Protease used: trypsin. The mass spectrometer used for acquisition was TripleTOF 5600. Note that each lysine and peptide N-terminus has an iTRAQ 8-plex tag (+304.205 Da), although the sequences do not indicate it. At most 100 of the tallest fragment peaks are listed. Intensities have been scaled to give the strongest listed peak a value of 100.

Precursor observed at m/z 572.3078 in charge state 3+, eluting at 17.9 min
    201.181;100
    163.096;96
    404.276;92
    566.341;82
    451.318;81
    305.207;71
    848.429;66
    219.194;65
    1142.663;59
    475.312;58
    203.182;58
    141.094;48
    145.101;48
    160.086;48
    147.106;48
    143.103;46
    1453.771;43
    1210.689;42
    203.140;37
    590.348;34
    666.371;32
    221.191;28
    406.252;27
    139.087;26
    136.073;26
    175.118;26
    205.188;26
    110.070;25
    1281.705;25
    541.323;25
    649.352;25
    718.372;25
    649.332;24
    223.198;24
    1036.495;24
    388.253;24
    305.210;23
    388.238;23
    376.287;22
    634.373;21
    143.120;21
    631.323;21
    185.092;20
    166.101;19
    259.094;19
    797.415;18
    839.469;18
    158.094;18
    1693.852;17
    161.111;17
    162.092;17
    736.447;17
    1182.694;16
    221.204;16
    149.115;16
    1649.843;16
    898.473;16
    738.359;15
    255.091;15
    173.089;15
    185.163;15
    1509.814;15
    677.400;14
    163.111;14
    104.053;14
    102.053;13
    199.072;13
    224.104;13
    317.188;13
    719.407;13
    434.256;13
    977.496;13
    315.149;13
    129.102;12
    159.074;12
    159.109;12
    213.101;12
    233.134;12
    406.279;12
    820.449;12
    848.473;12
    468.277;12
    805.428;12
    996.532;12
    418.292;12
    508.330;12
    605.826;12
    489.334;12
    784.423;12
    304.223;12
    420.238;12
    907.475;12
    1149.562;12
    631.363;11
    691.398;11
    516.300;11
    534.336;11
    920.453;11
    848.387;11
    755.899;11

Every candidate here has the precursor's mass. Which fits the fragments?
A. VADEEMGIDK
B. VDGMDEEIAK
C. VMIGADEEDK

Best fit: A

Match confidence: firm
Marked peaks: 451.318 -> y1, 566.341 -> y2, 736.447 -> y4, 434.256 -> y5++, 996.532 -> y6, 404.276 -> b1, 475.312 -> b2, 590.348 -> b3, 848.429 -> b5, 1036.495 -> b7, 1149.562 -> b8, 376.287 -> a1, 102.053 -> immonium E, 104.053 -> immonium M, 305.210 -> cleaved tag